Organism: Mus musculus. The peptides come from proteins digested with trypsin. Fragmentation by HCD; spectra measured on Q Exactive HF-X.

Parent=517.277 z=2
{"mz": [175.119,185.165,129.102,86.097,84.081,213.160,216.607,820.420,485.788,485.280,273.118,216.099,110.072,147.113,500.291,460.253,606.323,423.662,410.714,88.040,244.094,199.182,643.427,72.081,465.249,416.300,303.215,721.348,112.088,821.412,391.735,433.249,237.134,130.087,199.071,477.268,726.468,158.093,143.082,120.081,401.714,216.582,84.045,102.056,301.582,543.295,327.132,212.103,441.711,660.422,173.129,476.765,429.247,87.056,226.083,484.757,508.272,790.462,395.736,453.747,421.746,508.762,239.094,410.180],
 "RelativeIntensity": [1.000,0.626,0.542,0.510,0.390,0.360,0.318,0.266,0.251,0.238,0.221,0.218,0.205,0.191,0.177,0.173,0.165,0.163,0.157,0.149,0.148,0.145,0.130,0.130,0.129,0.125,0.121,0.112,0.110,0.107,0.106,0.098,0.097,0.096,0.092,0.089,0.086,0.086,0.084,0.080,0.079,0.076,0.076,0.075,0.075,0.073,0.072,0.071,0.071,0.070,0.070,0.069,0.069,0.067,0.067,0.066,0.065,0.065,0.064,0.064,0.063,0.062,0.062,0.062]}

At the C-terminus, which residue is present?
Lysine (K).

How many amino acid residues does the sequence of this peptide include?
The peptide is 8 residues long.

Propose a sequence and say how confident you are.
NEM(ox)QVLRK, probability 99%

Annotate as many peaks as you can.
y1 at 147.113, y2 at 303.215, y3 at 416.300, y5 at 643.427, y6 at 790.462, y6^2+ at 395.736, y7^2+ at 460.253, b2 at 244.094, y1-H2O at 129.102, y1-NH3 at 130.087, y6-CH4SO at 726.468, b2-H2O at 226.083, b3-CH4SO at 327.132, a1 at 87.056, a2 at 216.099, precursor-CH4SO^2+ at 485.280, precursor-H2O^2+ at 508.272, precursor-NH3^2+ at 508.762, immonium V at 72.081, immonium E-H2O at 84.045, immonium K-NH3 at 84.081, immonium L/I at 86.097, immonium E at 102.056, immonium R-NH3 at 112.088

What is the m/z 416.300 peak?
At m/z 416.300 the ion is y3, which denotes the last 3 residues (LRK), charge 1+.

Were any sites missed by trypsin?
1; cleavage was missed after R7.